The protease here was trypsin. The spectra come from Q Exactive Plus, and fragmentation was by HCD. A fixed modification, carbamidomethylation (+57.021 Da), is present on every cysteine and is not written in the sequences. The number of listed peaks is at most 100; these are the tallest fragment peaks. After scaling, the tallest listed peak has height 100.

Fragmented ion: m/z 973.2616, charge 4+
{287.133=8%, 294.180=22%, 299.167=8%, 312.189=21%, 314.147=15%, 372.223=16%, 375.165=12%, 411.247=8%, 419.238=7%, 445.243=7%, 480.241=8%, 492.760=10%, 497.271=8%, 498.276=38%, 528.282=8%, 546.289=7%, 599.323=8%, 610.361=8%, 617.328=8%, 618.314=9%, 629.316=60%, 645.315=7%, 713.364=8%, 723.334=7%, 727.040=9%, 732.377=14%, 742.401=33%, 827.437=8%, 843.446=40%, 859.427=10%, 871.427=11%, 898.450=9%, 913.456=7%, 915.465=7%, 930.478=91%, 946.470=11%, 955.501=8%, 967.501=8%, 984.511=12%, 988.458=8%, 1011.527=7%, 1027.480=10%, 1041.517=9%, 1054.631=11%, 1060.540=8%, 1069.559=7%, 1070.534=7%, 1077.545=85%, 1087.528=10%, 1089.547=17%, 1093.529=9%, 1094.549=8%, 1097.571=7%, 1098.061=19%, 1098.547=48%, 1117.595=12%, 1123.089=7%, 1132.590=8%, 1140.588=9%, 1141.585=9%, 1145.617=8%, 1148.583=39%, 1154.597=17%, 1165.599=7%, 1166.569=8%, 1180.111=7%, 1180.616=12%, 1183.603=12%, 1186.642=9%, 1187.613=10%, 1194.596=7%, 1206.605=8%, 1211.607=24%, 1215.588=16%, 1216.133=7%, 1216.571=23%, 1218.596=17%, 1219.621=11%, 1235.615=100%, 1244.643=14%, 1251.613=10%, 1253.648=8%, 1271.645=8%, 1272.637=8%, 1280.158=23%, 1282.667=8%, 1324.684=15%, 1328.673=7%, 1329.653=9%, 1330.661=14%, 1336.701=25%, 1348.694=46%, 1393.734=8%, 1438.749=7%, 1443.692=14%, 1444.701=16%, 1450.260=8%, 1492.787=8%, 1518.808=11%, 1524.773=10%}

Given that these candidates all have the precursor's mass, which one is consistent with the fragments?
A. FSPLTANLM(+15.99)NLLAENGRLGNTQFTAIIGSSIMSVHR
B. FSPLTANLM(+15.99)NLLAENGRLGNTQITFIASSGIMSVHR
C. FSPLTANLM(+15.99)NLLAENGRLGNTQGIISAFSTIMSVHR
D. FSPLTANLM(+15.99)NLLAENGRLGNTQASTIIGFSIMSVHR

Best fit: C
Matching the b and y ions to the spectrum gives 15 for A, 15 for B, 22 for C and 15 for D.

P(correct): 0.99
Annotation: 287.133 is int(TAN); 294.180 is int(PLT-H2O); 312.189 is int(PLT); 314.147 is b3-H2O; 375.165 is int(NLM(+15.99)); 411.247 is y3; 445.243 is b4; 497.271 is int(PLTAN); 498.276 is y4; 528.282 is b5-H2O; 546.289 is b5; 599.323 is b6-H2O; 617.328 is b6; 618.314 is y11 2+; 629.316 is y5; 713.364 is b7-H2O; 742.401 is y6; 827.437 is b8-NH3; 843.446 is y7; 913.456 is y8-NH3; 930.478 is y8; 1077.545 is y9; 1087.528 is b10-H2O; 1123.089 is y21 2+; 1148.583 is y10; 1180.111 is y22 2+; 1180.616 is y22 2+ 13C; 1206.605 is b23-NH3 2+; 1235.615 is y11; 1244.643 is y23 2+; 1271.645 is b24 2+; 1280.158 is y24 2+; 1336.701 is y25 2+; 1348.694 is y12; 1450.260 is y27 2+; 1518.808 is y14